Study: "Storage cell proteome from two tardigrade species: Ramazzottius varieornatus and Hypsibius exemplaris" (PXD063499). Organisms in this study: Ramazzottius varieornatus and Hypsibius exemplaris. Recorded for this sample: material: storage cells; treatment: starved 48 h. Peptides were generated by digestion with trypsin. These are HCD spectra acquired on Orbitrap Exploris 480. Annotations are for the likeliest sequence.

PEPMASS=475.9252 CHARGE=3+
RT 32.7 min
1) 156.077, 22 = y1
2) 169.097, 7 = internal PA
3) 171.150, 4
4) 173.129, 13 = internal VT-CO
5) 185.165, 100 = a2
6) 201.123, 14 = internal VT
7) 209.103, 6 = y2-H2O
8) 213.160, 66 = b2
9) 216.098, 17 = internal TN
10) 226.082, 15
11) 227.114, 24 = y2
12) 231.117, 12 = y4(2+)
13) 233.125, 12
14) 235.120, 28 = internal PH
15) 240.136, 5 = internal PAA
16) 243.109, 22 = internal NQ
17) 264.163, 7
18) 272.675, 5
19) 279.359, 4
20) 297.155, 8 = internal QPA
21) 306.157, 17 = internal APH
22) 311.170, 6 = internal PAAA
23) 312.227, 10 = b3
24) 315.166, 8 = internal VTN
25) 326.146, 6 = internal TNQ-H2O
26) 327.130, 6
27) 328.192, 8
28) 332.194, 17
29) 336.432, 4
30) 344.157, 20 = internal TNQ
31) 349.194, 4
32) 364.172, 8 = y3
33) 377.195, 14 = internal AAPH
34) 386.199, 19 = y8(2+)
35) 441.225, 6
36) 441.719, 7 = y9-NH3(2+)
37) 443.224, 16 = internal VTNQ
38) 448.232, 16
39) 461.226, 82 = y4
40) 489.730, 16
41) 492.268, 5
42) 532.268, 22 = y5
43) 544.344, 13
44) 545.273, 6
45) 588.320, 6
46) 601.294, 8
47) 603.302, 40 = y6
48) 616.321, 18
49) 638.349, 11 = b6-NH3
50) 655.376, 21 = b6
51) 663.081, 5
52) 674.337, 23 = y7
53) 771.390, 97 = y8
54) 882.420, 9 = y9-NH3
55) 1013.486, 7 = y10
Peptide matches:
* IVVTNQPAAAPHAH [99%]
Chemical formula: C63H100N20O18
Calculated mass: 1424.7524 Da
Backbone bonds with an ion: 11 of 13
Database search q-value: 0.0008
Protein match: LEA5 (RvY_18026-1, A0A1D1W653)
Residues whose order the peaks leave open: I1-V2, N5-Q6